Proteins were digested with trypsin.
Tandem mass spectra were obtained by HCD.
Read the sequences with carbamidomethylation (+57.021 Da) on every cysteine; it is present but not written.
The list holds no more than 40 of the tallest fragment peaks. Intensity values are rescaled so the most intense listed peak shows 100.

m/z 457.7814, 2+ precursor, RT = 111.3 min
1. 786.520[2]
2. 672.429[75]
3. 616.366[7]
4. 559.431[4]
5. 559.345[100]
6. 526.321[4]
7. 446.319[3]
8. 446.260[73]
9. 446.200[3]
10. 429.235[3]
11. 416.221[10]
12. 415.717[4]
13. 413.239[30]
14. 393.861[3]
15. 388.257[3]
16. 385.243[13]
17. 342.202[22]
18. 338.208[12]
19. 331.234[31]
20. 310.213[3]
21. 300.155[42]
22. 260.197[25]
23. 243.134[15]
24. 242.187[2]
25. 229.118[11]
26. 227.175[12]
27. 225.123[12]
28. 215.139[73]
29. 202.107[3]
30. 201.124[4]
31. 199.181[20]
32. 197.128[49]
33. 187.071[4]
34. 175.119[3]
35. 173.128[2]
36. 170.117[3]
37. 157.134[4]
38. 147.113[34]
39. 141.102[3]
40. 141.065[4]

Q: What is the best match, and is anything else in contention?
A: ELLLDAIK, very high, 99%

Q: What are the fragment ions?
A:
  147.113 y1
  187.071 internal DA
  199.181 internal LL-CO
  201.124 internal LD-CO
  215.139 a2
  225.123 b2-H2O
  227.175 internal LL
  229.118 internal LD
  242.187 y2-H2O
  243.134 b2
  260.197 y2
  300.155 internal LDA
  331.234 y3
  338.208 b3-H2O
  342.202 internal LLD
  413.239 internal LLDA
  429.235 y4-NH3
  446.260 y4
  559.345 y5
  672.429 y6

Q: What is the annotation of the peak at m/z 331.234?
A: The annotation at m/z 331.234 is y3, which stands for the last 3 residues (AIK), charge 1+.

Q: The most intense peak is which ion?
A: m/z: 559.345 | Ion: y5 | Description: the last 5 residues (LDAIK), charge 1+

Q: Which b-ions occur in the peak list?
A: b2.